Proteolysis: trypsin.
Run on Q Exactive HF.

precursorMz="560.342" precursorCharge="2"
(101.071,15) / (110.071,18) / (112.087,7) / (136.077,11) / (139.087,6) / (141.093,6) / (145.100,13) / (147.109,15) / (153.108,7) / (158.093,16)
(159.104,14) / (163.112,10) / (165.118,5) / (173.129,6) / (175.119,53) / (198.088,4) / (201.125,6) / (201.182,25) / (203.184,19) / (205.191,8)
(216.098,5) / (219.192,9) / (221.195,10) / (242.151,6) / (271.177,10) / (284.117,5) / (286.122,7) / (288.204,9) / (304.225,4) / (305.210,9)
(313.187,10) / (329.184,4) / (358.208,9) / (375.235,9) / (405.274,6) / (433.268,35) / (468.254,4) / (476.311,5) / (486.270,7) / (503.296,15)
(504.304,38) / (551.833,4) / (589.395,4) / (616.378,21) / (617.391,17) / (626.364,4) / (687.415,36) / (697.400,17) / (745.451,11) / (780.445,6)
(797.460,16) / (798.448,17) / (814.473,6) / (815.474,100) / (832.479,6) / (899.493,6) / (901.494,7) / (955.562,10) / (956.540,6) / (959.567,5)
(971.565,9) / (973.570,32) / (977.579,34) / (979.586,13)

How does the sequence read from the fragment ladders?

Converting the precursor at m/z 560.342 (2+) to neutral mass gives 1118.669 Da.

y series, read from the C-terminus, starting from water plus a proton (19.018):
y1 175.119: +156.101 = R
y2 288.204: +113.085 = L/I
y3 375.235: +87.031 = S
y4 503.296: +128.061 = Q
y5 616.378: +113.082 = L/I
y6 687.415: +71.037 = A
Interval from the last y ion to the full peptide (MH+): 432.26 = Q with the terminal +304.21

b series from the N-terminal end, starting value H+ (1.007):
b1 433.268: +432.261 = Q with the terminal +304.21
b2 504.304: +71.036 = A
b3 617.391: +113.087 = L/I
b4 745.451: +128.060 = Q
b5 832.479: +87.028 = S
From the last b ion to the whole peptide (MH+ - H2O): 269.19 = a gap (could be L/I + R, in either order)

Calculated mass 1118.671 Da; matched peptide [+304.2054]-QALQSLR. The steps do not tell L from I, so the letters chosen there are not shown by the ladders.

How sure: 99%
Labelled peaks: 175.119 = y(1)+ | 504.304 = b(2)+ | 687.415 = y(6)+ | 433.268 = b(1)+ | 616.378 = y(5)+ | 617.391 = b(3)+ | 158.093 = y(1)-NH3+ | 503.296 = y(4)+ | 101.071 = immonium Q | 745.451 = b(4)+ | 271.177 = y(2)-NH3+ | 313.187 = internal-ALQ | 375.235 = y(3)+ | 358.208 = y(3)-NH3+ | 305.210 = tag ion | 288.204 = y(2)+ | 486.270 = y(4)-NH3+ | 112.087 = immonium R-NH3 | 832.479 = b(5)+ | 405.274 = a(1)+ | 814.473 = b(5)-H2O+ | 476.311 = a(2)+ | 551.833 = parent-NH3++ | 329.184 = internal-LQS | 589.395 = a(3)+